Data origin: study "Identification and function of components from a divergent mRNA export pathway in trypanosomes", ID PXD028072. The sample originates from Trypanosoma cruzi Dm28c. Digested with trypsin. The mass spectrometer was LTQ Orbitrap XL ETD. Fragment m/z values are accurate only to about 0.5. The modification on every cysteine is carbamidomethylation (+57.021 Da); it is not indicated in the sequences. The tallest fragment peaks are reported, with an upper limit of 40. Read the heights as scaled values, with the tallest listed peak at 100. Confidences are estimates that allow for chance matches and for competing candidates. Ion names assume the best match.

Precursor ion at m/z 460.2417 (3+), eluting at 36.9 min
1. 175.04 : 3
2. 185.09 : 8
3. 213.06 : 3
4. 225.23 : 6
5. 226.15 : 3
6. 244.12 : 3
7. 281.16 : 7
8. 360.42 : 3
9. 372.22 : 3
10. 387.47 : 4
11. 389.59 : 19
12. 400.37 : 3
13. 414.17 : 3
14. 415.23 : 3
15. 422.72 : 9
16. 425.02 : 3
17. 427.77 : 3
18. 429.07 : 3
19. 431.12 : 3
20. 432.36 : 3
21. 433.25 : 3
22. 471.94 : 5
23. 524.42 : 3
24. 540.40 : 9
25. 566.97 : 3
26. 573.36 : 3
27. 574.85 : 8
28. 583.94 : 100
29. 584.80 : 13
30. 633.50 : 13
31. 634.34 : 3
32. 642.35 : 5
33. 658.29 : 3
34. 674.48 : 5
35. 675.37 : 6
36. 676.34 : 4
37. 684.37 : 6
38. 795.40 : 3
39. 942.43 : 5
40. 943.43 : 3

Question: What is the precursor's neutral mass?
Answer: Multiplying (m/z − 1.00728) by 3 gives a neutral mass of 1377.703 Da.

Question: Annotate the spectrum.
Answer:
y1	175.04
y6	795.40
y7	942.43
y7^2	471.94
y8^2	540.40
y9^2	583.94
y10^2	633.50
y10^3	422.72
b2	213.06
y3-NH3	433.25
y9-H2O^2	574.85
a2	185.09
y7 M+1	943.43

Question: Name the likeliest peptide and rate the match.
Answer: LVSHFTDEFKR - secure

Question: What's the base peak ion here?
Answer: The peak at m/z 583.94 is assigned to y9^2, which represents the last 9 residues (SHFTDEFKR), charge 2+.

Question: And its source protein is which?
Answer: Glucose-regulated protein 78 (TCDM_07868, V5B942), residues 72 to 82.

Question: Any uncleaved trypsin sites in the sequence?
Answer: The count is 1, after K10.

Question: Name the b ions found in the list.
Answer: b2.